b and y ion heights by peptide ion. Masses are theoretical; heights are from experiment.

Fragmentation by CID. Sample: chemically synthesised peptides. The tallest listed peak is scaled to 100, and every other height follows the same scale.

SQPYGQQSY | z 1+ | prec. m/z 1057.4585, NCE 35
(313.1506, 0.08%) = b3
(397.1718, 0.42%) = y3
(476.2140, 0.22%) = b4
(525.2303, 0.52%) = y4
(533.2354, 0.46%) = b5
(582.2518, 1.98%) = y5
(661.2940, 6.12%) = b6
(745.3151, 0.60%) = y6
(789.3526, 8.30%) = b7
(842.3679, 100.00%) = y7
(876.3846, 7.73%) = b8
(970.4265, 0.07%) = y8

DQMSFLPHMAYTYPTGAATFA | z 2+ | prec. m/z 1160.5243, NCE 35
(338.1711, 0.76%) = y3
(375.1333, 0.91%) = b3
(409.2082, 2.62%) = y4
(462.1653, 1.94%) = b4
(480.2453, 1.65%) = y5
(537.2667, 3.21%) = y6
(579.7571, 0.77%) = b10^2+
(609.2337, 2.44%) = b5
(638.3144, 1.87%) = y7
(661.2888, 0.74%) = b11^2+
(722.3178, 11.84%) = b6
(735.3672, 91.06%) = y8
(751.3427, 0.83%) = y14^2+
(793.3444, 2.20%) = b13^2+
(799.8690, 1.23%) = y15^2+
(819.3705, 1.40%) = b7
(856.4111, 2.69%) = y16^2+
(892.3945, 5.71%) = b15^2+
(898.4305, 45.83%) = y9
(920.9053, 4.36%) = b16^2+
(929.9453, 3.39%) = y17^2+
(956.4238, 20.57%) = b17^2+
(956.4294, 20.57%) = b8
(973.4613, 8.85%) = y18^2+
(999.4782, 23.61%) = y10
(1038.9816, 2.81%) = y19^2+
(1042.4662, 61.52%) = b19^2+
(1087.4700, 13.24%) = b9
(1103.0109, 12.77%) = y20^2+
(1162.5415, 0.55%) = y11
(1233.5786, 3.69%) = y12
(1321.5704, 36.16%) = b11
(1364.6191, 1.78%) = y13
(1422.6180, 39.50%) = b12
(1501.6780, 1.85%) = y14
(1585.6814, 100.00%) = b13
(1598.7308, 30.10%) = y15
(1682.7341, 2.01%) = b14
(1711.8148, 7.82%) = y16
(1783.7819, 7.49%) = b15
(1840.8033, 2.67%) = b16
(1858.8833, 2.02%) = y17
(1911.8405, 10.95%) = b17
(1945.9153, 1.64%) = y18
(1982.8776, 6.10%) = b18

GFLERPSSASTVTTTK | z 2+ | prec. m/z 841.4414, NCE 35
(248.1605, 6.85%) = y2
(318.1812, 4.36%) = b3
(349.2082, 24.49%) = y3
(447.2238, 4.83%) = b4
(448.2402, 1.84%) = y9^2+
(450.2558, 44.65%) = y4
(473.2431, 3.58%) = b9^2+
(491.7562, 0.60%) = y10^2+
(516.7591, 1.91%) = b10^2+
(540.2826, 5.88%) = y11^2+
(549.3243, 25.00%) = y5
(567.2829, 5.31%) = b11^2+
(603.3250, 54.25%) = b5
(616.8171, 12.43%) = b12^2+
(618.3331, 31.20%) = y12^2+
(650.3719, 11.65%) = y6
(667.3409, 26.93%) = b13^2+
(682.8544, 9.66%) = y13^2+
(700.3777, 14.69%) = b6
(717.8648, 4.23%) = b14^2+
(737.4039, 15.53%) = y7
(739.3965, 18.96%) = y14^2+
(768.3887, 8.46%) = b15^2+
(787.4097, 14.66%) = b7
(808.4411, 13.40%) = y8
(874.4418, 6.67%) = b8
(895.4731, 5.15%) = y9
(945.4789, 18.21%) = b9
(982.5051, 2.71%) = y10
(1032.5109, 17.30%) = b10
(1079.5579, 69.29%) = y11
(1133.5586, 29.22%) = b11
(1232.6270, 100.00%) = b12
(1235.6591, 4.91%) = y12
(1333.6747, 48.83%) = b13
(1364.7015, 1.75%) = y13
(1434.7223, 28.12%) = b14
(1477.7856, 1.37%) = y14
(1535.7700, 21.79%) = b15

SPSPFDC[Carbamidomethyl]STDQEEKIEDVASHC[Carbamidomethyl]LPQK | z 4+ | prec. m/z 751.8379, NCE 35
(243.1577, 2.55%) = y4^2+
(261.4708, 1.08%) = y6^3+
(272.1241, 4.29%) = b3
(275.1714, 0.34%) = y2
(290.4814, 0.09%) = y7^3+
(314.1605, 2.58%) = y8^3+
(323.1731, 0.51%) = y5^2+
(347.1833, 0.32%) = y9^3+
(369.1768, 0.98%) = b4
(372.2242, 3.41%) = y3
(385.5256, 1.00%) = y10^3+
(391.7025, 2.60%) = y6^2+
(428.5398, 1.17%) = y11^3+
(435.2185, 2.28%) = y7^2+
(466.2345, 1.59%) = y12^3+
(485.3082, 3.35%) = y4
(508.9328, 2.65%) = y13^3+
(516.2453, 2.25%) = b5
(520.2713, 18.15%) = y9^2+
(551.9470, 1.42%) = y14^3+
(577.7848, 2.13%) = y10^2+
(631.2722, 18.79%) = b6
(637.6474, 5.94%) = y16^3+
(642.3061, 4.08%) = y11^2+
(645.3389, 6.42%) = y5
(675.9897, 7.81%) = y17^3+
(698.8481, 6.88%) = y12^2+
(738.6829, 16.75%) = y19^3+
(762.8956, 2.47%) = y13^2+
(782.3978, 6.10%) = y6
(792.0265, 13.61%) = y20^3+
(804.8278, 2.04%) = b14^2+
(827.4169, 4.96%) = y14^2+
(830.3688, 20.17%) = y21^3+
(861.3698, 7.37%) = b15^2+
(869.4298, 11.95%) = y7
(878.3349, 6.41%) = b8
(878.3759, 6.41%) = b23^3+
(879.3916, 13.50%) = y22^3+
(891.9382, 6.90%) = y15^2+
(910.7268, 7.27%) = b24^3+
(911.7426, 100.00%) = y23^3+
(925.8911, 5.97%) = b16^2+
(940.4669, 14.09%) = y8
(940.7532, 14.09%) = y24^3+
(955.9675, 6.72%) = y16^2+
(973.1041, 3.59%) = y25^3+
(979.3826, 3.19%) = b9
(983.4045, 12.89%) = b17^2+
(1013.4810, 8.73%) = y17^2+
(1039.5353, 2.68%) = y9
(1064.0048, 0.56%) = y18^2+
(1068.4573, 1.46%) = b19^2+
(1094.4095, 4.47%) = b10
(1107.5208, 2.15%) = y19^2+
(1154.5623, 0.86%) = y10
(1180.5028, 0.30%) = b21^2+
(1187.5361, 4.53%) = y20^2+
(1222.4681, 0.36%) = b11
(1245.0496, 2.47%) = y21^2+
(1260.5181, 0.45%) = b22^2+
(1317.0602, 1.77%) = b23^2+
(1318.5837, 1.40%) = y22^2+
(1351.5107, 0.32%) = b12
(1365.5865, 0.31%) = b24^2+
(1367.1102, 0.10%) = y23^2+
(1396.6890, 0.11%) = y12
(1480.5532, 1.01%) = b13
(1782.8690, 0.20%) = y15

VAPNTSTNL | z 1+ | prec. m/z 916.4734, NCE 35
(347.1925, 0.07%) = y3
(434.2245, 0.04%) = y4
(483.2562, 0.58%) = b5
(535.2722, 0.49%) = y5
(570.2882, 0.56%) = b6
(649.3151, 0.16%) = y6
(671.3359, 1.65%) = b7
(746.3679, 100.00%) = y7
(785.3788, 1.92%) = b8
(817.4050, 1.22%) = y8

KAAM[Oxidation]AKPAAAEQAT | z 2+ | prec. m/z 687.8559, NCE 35
(200.1394, 0.31%) = b2
(271.1765, 0.92%) = b3
(319.1612, 1.88%) = y3
(357.7020, 0.04%) = b7^2+
(418.2119, 2.27%) = b4
(428.7391, 0.86%) = b9^2+
(443.7351, 0.26%) = y9^2+
(448.2038, 1.94%) = y4
(464.2577, 2.58%) = b10^2+
(479.2536, 0.61%) = y10^2+
(489.2490, 7.63%) = b5
(519.2409, 1.22%) = y5
(528.7789, 6.19%) = b11^2+
(588.2899, 1.17%) = y12^2+
(590.2780, 1.44%) = y6
(592.8082, 35.96%) = b12^2+
(617.3439, 20.41%) = b6
(623.8085, 2.84%) = y13^2+
(628.3268, 100.00%) = b13^2+
(661.3151, 2.35%) = y7
(714.3967, 0.76%) = b7
(758.3679, 20.52%) = y8
(785.4338, 6.23%) = b8
(856.4709, 8.80%) = b9
(886.4629, 2.45%) = y9
(927.5081, 11.45%) = b10
(957.5000, 2.74%) = y10
(1056.5507, 15.21%) = b11
(1104.5354, 1.96%) = y11
(1175.5725, 2.94%) = y12
(1184.6093, 1.22%) = b12
(1246.6096, 5.15%) = y13
(1255.6464, 0.24%) = b13

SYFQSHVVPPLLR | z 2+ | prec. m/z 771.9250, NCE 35
(251.1026, 1.34%) = b2
(288.2030, 1.70%) = y2
(347.7342, 0.19%) = y6^2+
(397.2683, 0.65%) = y7^2+
(398.1711, 2.10%) = b3
(401.2871, 0.87%) = y3
(425.1981, 0.44%) = b7^2+
(465.7978, 2.17%) = y8^2+
(498.3398, 2.91%) = y4
(509.3138, 1.95%) = y9^2+
(523.2587, 0.33%) = b9^2+
(526.2296, 2.30%) = b4
(573.3431, 3.26%) = y10^2+
(595.3926, 100.00%) = y5
(613.2617, 3.27%) = b5
(628.3271, 3.25%) = b11^2+
(646.8773, 7.21%) = y11^2+
(694.4610, 41.33%) = y6
(728.4090, 5.23%) = y12^2+
(750.3206, 16.19%) = b6
(793.5294, 20.10%) = y7
(849.3890, 29.91%) = b7
(930.5883, 19.21%) = y8
(948.4574, 66.55%) = b8
(1017.6204, 11.16%) = y9
(1045.5101, 1.51%) = b9
(1145.6790, 1.96%) = y10
(1255.6470, 1.80%) = b11
(1292.7473, 0.74%) = y11
(1368.7311, 3.26%) = b12